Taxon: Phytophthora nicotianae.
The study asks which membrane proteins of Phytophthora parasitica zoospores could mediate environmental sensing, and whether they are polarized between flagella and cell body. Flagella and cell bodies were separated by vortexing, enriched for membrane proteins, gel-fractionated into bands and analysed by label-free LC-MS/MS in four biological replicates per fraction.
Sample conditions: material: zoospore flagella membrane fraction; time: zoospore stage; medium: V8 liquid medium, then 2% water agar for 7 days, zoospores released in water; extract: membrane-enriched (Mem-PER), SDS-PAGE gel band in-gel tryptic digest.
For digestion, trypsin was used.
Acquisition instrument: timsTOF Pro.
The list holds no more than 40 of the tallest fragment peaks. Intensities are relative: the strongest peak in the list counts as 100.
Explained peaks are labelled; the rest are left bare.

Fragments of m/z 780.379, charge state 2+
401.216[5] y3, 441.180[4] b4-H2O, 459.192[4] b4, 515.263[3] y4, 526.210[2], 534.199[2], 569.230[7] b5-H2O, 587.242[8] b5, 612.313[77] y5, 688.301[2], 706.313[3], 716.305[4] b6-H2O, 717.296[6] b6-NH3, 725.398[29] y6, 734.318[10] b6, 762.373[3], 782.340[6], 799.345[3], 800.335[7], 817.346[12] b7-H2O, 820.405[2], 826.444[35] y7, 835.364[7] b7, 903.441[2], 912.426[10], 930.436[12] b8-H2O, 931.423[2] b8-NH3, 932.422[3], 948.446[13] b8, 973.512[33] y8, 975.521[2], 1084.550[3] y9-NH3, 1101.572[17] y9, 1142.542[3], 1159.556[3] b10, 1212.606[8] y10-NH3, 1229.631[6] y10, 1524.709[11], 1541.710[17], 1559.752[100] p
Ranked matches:
1. ENSQQFTLPNPER (near certain)
PTMs: none
Molecular formula: C66H102N20O24
Calculated mass: 1558.7376 Da
Explained intensity: 84%
Order not shown by the fragments: E1-S3, P11-R13